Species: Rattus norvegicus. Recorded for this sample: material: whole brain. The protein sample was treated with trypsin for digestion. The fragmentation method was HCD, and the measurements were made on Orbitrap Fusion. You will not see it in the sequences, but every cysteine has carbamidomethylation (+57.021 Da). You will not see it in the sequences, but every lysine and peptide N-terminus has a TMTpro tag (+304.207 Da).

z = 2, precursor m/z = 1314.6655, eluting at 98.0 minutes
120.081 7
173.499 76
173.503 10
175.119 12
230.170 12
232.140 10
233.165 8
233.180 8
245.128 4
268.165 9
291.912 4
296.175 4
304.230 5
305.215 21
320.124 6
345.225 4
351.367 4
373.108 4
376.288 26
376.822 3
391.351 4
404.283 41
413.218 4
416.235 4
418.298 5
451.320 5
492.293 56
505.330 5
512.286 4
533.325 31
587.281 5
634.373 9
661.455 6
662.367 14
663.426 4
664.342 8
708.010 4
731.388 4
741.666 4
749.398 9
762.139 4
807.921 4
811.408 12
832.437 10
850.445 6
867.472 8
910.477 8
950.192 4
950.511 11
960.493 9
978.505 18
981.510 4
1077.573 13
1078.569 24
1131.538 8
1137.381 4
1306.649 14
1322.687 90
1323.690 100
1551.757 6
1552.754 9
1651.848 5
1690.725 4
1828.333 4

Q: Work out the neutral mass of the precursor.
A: 2627.316 Da, calculated as (m/z − 1.00728) × 2.

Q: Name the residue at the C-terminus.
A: Arginine, i.e. R.

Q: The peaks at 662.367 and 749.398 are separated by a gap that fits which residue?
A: The spacing of 87.031 matches serine (S), whose residue mass is 87.032.

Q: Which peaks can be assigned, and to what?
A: 175.119 y1 +R, 232.140 y2 +G, 345.225 y3 +L, 492.293 y4 +F, 664.342 y6 +GD, 811.408 y7 +F, 910.477 y8 +V, 981.510 y9 +A, 1078.569 y10 +P, 1322.687 y12 +PF, 1551.757 y15 +GGD, 404.283 b1 +V, 533.325 b2 +E, 662.367 b3 +E, 749.398 b4 +S, 850.445 b5 +T, 978.505 b6 +Q, 1077.573 b7 +V, 1306.649 b10 +GGD, 731.388 b4-18, 832.437 b5-18, 960.493 b6-18, 376.288 a1, 505.330 a2, 634.373 a3, 950.511 a6, 245.128 internal PF, 268.165 internal PAV, 320.124 internal FGD, 413.218 internal PFPA, 512.286 internal PFPAV, 587.281 internal PAVFGD, 120.081 immonium F, 305.215 tag ion, 1323.690 y12 M+1, 1552.754 y15 M+1

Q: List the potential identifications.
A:
- VEESTQVGGDPFPAVFGDFLGR 99%

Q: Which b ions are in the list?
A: b1, b2, b3, b4, b5, b6, b7 and b10.

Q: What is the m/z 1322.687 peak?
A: m/z 1322.687 is due to y12, that is, the last 12 residues (PFPAVFGDFLGR), charge 1+.

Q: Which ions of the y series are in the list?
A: y1, y2, y3, y4, y6, y7, y8, y9, y10, y12 and y15.

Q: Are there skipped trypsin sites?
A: No site was missed.